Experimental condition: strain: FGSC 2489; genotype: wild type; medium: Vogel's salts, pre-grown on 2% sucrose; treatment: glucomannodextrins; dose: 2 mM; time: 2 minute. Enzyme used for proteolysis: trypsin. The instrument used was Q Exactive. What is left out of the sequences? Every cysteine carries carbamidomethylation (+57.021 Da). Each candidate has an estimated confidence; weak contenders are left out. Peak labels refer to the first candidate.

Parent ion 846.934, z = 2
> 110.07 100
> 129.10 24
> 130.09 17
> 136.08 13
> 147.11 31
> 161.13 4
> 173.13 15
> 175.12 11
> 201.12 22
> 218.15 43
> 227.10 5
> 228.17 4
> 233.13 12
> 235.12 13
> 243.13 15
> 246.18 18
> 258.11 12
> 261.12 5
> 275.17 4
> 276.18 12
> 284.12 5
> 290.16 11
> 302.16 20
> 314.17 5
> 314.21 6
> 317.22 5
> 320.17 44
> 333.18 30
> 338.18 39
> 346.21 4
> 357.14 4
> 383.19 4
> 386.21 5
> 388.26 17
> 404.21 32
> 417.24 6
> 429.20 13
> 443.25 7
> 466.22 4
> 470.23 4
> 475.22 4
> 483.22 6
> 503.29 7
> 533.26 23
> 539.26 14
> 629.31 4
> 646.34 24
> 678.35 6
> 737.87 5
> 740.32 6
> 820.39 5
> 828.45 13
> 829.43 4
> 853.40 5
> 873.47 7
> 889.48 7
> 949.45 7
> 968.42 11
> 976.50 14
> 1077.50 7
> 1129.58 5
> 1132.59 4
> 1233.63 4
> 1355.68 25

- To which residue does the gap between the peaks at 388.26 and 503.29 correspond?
  They sit 115.03 apart, and that matches aspartate (D) (residue mass 115.03).

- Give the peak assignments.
  147.11,y1+ +K
246.18,y2+ +V
317.22,y3+ +A
388.26,y4+ +A
503.29,y5+ +D
873.47,y8+ +EQI
1129.58,y11+ +GAQ
1355.68,y13+ +PE
678.35,y13++
201.12,b2+ +LS
338.18,b3+ +H
820.39,b8+
949.45,b9+ +E
475.22,b9++
1077.50,b10+ +Q
539.26,b10++
129.10,y1-H2O+
130.09,y1-NH3+
228.17,y2-H2O+
737.87,y14-H2O++
320.17,b3-H2O+
466.22,b9-H2O++
173.13,a2+
227.10,int(PE)
235.12,int(HP)
258.11,int(QE)
284.12,int(PEG)
483.22,int(PEGAQ)
110.07,immonium H

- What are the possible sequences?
  LSHPEGAQEQIDAAVK (confidence 99%)

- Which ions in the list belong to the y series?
  y1, y2, y3, y4, y5, y8, y11 and y13.

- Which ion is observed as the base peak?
  m/z 110.07 is identified as immonium H, representing the immonium ion of histidine.

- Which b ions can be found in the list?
  b2, b3, b8, b9 and b10.

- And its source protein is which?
  Phosphoacetylglucosamine mutase (NCU07458, Q7SD48), residues 483 to 498.